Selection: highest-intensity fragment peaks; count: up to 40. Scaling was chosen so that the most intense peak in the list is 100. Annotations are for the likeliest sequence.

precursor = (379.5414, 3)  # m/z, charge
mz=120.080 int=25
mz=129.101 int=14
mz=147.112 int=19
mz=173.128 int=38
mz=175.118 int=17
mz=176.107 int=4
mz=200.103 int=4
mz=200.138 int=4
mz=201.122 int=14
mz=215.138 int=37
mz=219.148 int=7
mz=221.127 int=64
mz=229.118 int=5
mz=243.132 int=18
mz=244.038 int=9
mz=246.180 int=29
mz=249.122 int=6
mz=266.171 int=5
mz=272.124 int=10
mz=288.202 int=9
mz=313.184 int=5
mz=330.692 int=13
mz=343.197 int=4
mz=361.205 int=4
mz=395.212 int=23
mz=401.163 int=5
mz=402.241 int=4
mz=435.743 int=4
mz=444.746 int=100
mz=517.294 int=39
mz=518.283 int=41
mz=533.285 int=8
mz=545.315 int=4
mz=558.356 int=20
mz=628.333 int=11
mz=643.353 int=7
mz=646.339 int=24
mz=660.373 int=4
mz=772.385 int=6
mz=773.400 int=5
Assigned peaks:
y1 +R	175.118
y4^2 +SIR	266.171
y5 +E	660.373
y5^2	330.692
y6^2 +E	395.212
y7^2 +V	444.746
y8^2 +F	518.283
b2 +TF	249.122
y5-17	643.353
y6-17	772.385
y7-18^2	435.743
a2	221.127
int. SI-28	173.128
int. SI	201.122
int. VE	229.118
immonium F	120.080
Plausible peptides:
* TFVEESIRR - 99%
PTMs: none | Chemical formula: C49H81N15O16 | Monoisotopic mass: 1135.5986 Da | Precursor mass error: +3.3 ppm | Matched intensity: 56% | Organism: Caenorhabditis elegans | Neutral mass: 1135.602 Da | Stretches of unproven order: S6-R8

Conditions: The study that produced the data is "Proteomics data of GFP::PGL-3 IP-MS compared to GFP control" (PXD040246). Derived from Caenorhabditis elegans. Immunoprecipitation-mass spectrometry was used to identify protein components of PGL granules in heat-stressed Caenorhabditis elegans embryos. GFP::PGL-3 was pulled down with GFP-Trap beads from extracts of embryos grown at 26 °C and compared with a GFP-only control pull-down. Recorded for this sample: material: embryos; treatment: heat stress (26 °C); extract: GFP-Trap immunoprecipitation. Cleavage enzyme: trypsin. MS2 spectra: HCD, acquired on Orbitrap Exploris 480.